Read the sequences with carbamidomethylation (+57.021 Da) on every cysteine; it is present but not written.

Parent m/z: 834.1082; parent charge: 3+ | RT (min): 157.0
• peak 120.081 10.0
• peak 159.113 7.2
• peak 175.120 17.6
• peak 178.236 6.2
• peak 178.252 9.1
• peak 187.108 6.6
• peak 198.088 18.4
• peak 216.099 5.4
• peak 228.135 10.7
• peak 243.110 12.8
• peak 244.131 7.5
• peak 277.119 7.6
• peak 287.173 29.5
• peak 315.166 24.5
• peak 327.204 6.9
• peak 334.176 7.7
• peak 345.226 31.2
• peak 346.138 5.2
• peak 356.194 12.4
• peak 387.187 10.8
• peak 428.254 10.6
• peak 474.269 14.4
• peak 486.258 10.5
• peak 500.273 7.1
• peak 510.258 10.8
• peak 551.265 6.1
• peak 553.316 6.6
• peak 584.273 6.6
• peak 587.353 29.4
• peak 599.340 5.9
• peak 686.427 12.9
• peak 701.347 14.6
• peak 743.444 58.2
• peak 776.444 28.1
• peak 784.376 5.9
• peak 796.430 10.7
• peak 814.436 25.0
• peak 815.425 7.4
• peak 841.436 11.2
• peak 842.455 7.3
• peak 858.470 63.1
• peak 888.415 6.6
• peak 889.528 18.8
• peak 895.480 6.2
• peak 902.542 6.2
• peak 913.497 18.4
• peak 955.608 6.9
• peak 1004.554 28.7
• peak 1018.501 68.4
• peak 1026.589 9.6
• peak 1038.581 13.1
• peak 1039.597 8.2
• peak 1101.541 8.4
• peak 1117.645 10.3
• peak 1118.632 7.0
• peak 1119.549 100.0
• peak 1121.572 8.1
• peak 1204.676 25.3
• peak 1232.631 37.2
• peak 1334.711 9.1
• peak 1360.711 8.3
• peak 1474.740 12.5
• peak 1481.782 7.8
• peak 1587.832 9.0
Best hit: ASGVIDSALVLNQLTCN(deam)GVLEGIR (near certain, 99%)
Modified residues: deamidation on N17
Molecular formula: C106H182N30O37S
Monoisotopic mass: 2499.3003 Da
Backbone bonds with an ion: 17 of 23
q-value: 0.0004
Taxon: Caenorhabditis elegans
Measured neutral mass: 2499.303 Da
Stretches of unproven order: A1-G3, D6-A8, N12-Q13, G22-I23
Matched peaks:
y1 175.120
y3 345.226
y4 474.269
y5 587.353
y6 686.427
y7 743.444
y8 858.470
y9 1018.501
y10 1119.549
y11 1232.631
y13 1474.740
y14 1587.832
b3 216.099
b4 315.166
b5 428.254
b8 701.347
b9 814.436
b10 913.497
b11 1026.589
y8-NH3 841.436
y10-H2O 1101.541
b3-H2O 198.088
b9-H2O 796.430
a4 287.173
int LN 228.135
int NQ 243.110
int SGV 244.131
int VLN 327.204
int LNQ 356.194
int IDSA 387.187

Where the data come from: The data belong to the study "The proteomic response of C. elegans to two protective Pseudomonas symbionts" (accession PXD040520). Sample: Caenorhabditis elegans. Experimental condition: material: whole body; genotype: wild type; treatment: Escherichia coli OP50 (control); time: 12 h post L4 (young adult); medium: peptone-free medium plates. Protein cleavage by trypsin. The peptide ions were fragmented by HCD; the mass spectrometer was Orbitrap Fusion Lumos.